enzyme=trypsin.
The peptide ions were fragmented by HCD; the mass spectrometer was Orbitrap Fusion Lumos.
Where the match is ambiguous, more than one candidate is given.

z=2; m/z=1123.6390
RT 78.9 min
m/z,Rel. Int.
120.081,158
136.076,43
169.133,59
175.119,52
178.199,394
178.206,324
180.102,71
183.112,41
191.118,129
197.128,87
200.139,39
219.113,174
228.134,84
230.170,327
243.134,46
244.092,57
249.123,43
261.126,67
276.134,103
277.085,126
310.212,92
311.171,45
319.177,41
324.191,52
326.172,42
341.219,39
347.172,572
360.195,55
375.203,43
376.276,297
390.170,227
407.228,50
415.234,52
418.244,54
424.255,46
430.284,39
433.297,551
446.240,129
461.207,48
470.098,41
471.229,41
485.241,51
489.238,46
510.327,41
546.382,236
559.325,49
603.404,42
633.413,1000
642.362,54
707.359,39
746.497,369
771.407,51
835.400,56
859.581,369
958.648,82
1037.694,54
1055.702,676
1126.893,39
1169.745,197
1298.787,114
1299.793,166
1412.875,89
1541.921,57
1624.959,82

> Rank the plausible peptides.
1. AFQVLM[+15.9949]ELENPVLISLGK[+229.1629] (confidence 0.99)

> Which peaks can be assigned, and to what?
120.08	imm. F
169.13	internal PV-CO
191.12	a2
197.13	internal PV
200.14	internal QV-CO
219.11	b2
228.13	internal QV
230.17	cleaved tag
243.13	internal EL
244.09	internal EN
261.13	internal LM[+15.9949]
276.13	internal FQ
277.09	internal M[+15.9949]E
310.21	internal PVL
311.17	internal NPV
319.18	a3
341.22	internal QVL
347.17	b3
360.20	internal VLM[+15.9949]
375.20	internal FQV
376.28	y1
390.17	internal LM[+15.9949]E
418.24	a4
424.26	internal NPVL
433.30	y2
446.24	b4
489.24	internal VLM[+15.9949]E
510.33	internal PVLIS
546.38	y3
559.33	b5
633.41	y4
642.36	b6-CH4SO
746.50	y5
771.41	b7-CH4SO
835.40	b7
859.58	y6
958.65	y7
1037.69	y8-H2O
1055.70	y8
1169.75	y9
1298.79	y10
1299.79	y10 isotope

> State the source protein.
Phospholysine phosphohistidine inorganic pyrophosphate phosphatase (Lhpp, Q9D7I5), residues 138 to 155.

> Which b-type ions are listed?
b2, b3, b4, b5 and b7.

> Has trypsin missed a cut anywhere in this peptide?
None were missed.